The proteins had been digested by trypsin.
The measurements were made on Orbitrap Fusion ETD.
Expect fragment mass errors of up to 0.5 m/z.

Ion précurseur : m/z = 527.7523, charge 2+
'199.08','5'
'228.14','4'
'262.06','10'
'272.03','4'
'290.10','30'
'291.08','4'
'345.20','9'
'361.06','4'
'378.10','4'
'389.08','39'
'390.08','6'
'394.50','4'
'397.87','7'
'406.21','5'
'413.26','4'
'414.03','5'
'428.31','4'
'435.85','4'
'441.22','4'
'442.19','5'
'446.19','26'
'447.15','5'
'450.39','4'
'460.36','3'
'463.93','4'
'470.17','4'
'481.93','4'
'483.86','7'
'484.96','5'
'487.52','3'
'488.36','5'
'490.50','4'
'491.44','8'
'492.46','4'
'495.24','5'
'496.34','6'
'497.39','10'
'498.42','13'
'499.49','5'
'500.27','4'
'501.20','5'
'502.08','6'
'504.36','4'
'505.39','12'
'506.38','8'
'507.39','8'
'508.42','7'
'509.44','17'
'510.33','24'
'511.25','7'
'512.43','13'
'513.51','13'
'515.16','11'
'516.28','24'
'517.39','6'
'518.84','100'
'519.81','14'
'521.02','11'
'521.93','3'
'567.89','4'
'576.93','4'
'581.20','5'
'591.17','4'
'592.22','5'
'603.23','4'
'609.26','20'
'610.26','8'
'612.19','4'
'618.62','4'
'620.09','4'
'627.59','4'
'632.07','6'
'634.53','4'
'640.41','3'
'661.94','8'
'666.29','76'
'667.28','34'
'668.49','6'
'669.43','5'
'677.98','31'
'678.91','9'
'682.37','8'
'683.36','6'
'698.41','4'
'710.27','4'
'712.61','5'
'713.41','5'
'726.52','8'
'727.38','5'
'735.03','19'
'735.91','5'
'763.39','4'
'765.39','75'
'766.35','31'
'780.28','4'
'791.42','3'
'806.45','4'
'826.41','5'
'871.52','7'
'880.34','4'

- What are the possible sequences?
  C[Carbamidomethyl]EVGYTGLR
Certainty: high
Other candidates: none in contention

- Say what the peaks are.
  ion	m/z
a2	262.06
b2-H2O	272.03
b2	290.10
y3	345.20
b3	389.08
b3 isotope	390.08
y4	446.19
y4 isotope	447.15
precursor-H2O^2+	518.84
b5-H2O	591.17
y5	609.26
y5 isotope	610.26
y6	666.29
y6 isotope	667.28
b6	710.27
y7	765.39
y7 isotope	766.35
b8	880.34

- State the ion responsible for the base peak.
  Ion precursor-H2O^2+ is the peak at m/z 518.84: the whole peptide after loss of water.